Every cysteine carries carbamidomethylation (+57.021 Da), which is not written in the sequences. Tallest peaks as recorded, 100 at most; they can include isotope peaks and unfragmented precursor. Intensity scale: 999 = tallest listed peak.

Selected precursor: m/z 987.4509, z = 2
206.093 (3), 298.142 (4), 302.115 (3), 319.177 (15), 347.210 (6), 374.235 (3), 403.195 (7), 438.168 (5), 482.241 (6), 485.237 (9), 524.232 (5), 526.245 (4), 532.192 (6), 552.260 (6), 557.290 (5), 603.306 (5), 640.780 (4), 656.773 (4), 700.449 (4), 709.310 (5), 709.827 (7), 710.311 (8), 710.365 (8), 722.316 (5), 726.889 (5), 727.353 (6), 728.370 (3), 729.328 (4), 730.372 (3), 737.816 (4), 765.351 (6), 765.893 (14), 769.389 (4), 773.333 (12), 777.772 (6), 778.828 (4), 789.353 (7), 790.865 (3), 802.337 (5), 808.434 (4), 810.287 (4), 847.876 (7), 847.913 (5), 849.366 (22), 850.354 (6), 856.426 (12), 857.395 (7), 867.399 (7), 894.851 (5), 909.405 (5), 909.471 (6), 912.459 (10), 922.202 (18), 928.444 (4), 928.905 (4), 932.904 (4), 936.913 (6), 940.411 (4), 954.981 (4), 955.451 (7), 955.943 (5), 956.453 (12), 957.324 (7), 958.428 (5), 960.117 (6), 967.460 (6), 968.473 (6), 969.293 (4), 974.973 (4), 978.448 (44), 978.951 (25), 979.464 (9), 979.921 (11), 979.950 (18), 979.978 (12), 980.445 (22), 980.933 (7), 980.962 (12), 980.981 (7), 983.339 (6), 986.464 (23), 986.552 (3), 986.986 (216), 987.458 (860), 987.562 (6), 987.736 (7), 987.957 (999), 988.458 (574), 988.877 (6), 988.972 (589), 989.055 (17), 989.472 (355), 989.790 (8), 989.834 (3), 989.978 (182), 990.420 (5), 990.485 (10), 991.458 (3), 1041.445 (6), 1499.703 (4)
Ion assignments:
987.957	precursor++ isotope
987.458	precursor++
988.458	precursor++ 2nd isotope
978.448	precursor-H2O++
978.951	precursor-H2O++ isotope
319.177	y3+
773.333	y15++
856.426	y8+
482.241	y4+
709.310	y13++
557.290	b6+
737.816	y14++
729.328	y14-NH3++
640.780	y12++
928.905	y18-H2O++
What it could be:
- VTLDAGHGDHDFGAVYSGR (probable)
Molecular formula: C85H124N26O29
Calculated monoisotopic mass: 1972.9028 Da
Precursor error: -7.9 ppm
Matched intensity: 57%
Bond coverage: 7 of 18
Neutral mass: 1972.887 Da
Order not shown by the fragments: V1-D4, G8-D11, F12-V15, S17-R19

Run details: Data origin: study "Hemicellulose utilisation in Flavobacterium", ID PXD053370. The sample under study is from Flavobacterium sp. F52. The proteins underwent trypsin digestion. Source instrument: Orbitrap Fusion.